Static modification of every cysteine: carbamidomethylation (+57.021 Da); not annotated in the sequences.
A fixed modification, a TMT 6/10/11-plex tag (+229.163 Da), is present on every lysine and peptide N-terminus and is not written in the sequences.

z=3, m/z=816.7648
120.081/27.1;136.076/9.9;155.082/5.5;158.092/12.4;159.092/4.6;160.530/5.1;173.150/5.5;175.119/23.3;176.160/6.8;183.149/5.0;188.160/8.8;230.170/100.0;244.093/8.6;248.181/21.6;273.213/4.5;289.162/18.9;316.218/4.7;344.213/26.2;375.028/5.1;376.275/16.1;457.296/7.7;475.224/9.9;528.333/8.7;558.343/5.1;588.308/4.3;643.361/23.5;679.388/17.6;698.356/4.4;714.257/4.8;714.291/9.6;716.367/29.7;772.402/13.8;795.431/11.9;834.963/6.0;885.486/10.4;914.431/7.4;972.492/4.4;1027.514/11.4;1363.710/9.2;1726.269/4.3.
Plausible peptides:
1. NLADEIKDLM[Oxidation]DQIGEGGR	0.99
Mass error: -0.3 ppm | Explained intensity: 68% | Bonds covered: 12 of 17 | Precursor neutral mass: 2447.273 Da | Order not shown by the fragments: K7-D8, L9-D11, G14-E15
Marked peaks:
175.12: y1
289.16: y3
475.22: y5
588.31: y6
716.37: y7
344.21: b1
457.30: b2
528.33: b3
643.36: b4
772.40: b5
885.49: b6
679.39: b8 2+
158.09: y1-NH3
698.36: y7-H2O
914.43: y9-CH4SO
1027.51: y10-CH4SO
316.22: a1
795.43: precursor-CH4SO 3+
244.09: int(DQ)
230.17: intact tag

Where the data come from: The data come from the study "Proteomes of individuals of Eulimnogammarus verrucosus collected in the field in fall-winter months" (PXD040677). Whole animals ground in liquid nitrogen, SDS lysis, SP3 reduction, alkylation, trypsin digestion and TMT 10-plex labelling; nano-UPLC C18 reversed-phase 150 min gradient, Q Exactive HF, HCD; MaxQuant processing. The protease here was trypsin. Acquisition was done on Q Exactive HF. Processing: isotope clusters collapsed and converted to charge 1; other peaks left as measured.